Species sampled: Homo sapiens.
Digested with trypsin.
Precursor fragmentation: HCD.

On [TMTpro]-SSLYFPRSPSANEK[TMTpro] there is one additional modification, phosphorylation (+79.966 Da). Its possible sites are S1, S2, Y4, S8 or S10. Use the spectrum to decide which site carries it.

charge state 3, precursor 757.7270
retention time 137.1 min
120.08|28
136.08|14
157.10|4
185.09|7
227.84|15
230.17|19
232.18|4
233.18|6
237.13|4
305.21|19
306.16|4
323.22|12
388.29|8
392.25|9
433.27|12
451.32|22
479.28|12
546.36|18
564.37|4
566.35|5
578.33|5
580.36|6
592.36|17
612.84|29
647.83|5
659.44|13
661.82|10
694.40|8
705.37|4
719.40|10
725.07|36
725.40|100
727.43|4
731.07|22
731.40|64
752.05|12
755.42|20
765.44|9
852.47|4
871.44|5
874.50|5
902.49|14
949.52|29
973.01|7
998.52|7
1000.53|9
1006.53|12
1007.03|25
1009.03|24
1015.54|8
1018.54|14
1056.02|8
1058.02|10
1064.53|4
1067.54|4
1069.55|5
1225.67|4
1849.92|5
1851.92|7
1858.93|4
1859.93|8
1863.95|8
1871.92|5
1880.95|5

ion(s): b(8)^2 at 661.82, y(5) at 852.47 and y(6) at 949.52 | fits: S8 | does not fit: S10. There is a fit between b(7)^2 at 578.33, b(4) at 755.42 and b(5) at 902.49 and S8, and none between b(7)^2 at 578.33, b(4) at 755.42 and b(5) at 902.49 and Y4. S8, not S2, is consistent with b(3) at 592.36, b(4) at 755.42 and b(5) at 902.49. The modified site is S8, giving [TMTpro]-SSLYFPRS[Phospho]PSANEK[TMTpro].

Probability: 0.99
Fragment ions: [(120.08, "F immonium"), (136.08, "Y immonium"), (305.21, "intact tag"), (392.25, "b(1)"), (451.32, "y(1)"), (479.28, "b(2)"), (564.37, "a(3)"), (578.33, "b(7)^2"), (580.36, "y(2)"), (592.36, "b(3)"), (612.84, "b(8)-98^2"), (661.82, "b(8)^2"), (694.40, "y(3)"), (725.07, "parent-98^3"), (727.43, "a(4)"), (752.05, "parent-17^3"), (755.42, "b(4)"), (765.44, "y(4)"), (852.47, "y(5)"), (874.50, "a(5)"), (902.49, "b(5)"), (949.52, "y(6)"), (1018.54, "y(7)-98")]